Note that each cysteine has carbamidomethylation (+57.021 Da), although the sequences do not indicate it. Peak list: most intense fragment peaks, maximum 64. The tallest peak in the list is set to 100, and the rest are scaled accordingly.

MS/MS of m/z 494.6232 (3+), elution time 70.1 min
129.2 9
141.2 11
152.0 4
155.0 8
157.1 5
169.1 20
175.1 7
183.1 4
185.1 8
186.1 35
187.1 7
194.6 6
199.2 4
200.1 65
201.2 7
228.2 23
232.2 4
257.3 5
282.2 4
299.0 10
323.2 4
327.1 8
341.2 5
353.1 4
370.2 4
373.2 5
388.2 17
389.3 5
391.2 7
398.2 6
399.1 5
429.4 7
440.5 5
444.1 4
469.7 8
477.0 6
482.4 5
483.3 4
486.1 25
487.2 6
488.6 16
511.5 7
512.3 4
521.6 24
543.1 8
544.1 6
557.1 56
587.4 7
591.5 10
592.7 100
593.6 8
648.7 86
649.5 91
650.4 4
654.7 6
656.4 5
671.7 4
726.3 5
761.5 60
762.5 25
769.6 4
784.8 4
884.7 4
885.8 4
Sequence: GQLAAALALLGDRGR
Est. probability: 99%
Modifications: none
Elemental formula: C63H112N22O19
Precursor error: +0.2 ppm
Matched intensity: 44%
Cleavages seen: 7 of 14
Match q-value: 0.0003
From protein: Alpha-2-macroglobulin family protein (KEC54_08140, A0AAX3WL24)
Species: Methylorubrum extorquens
Neutral mass: 1480.848 Da
Residues the ladder does not order: G1-Q2, A6-D12
Peak assignments:
mz,ion
169.1,b2-NH3
175.1,y1
186.1,b2
232.2,y2
299.0,b3
353.1,b4-NH3
388.2,y3
389.3,y3+i
486.1,y9^2 or y4-NH3
488.6,prec-H2O^3
521.6,y10^2
557.1,y11^2
592.7,y12^2
648.7,y13^2

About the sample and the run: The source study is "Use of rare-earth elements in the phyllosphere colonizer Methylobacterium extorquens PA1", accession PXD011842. The sample was taken from Methylorubrum extorquens PA1. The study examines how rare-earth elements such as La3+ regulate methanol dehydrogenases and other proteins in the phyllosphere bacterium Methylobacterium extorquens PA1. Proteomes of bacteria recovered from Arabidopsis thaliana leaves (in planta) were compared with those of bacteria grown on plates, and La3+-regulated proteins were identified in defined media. Cleaved with trypsin. Mass spectrometer: Orbitrap Fusion. Fragmentation method: HCD. Low-resolution MS/MS; allow 0.5 m/z on fragment masses.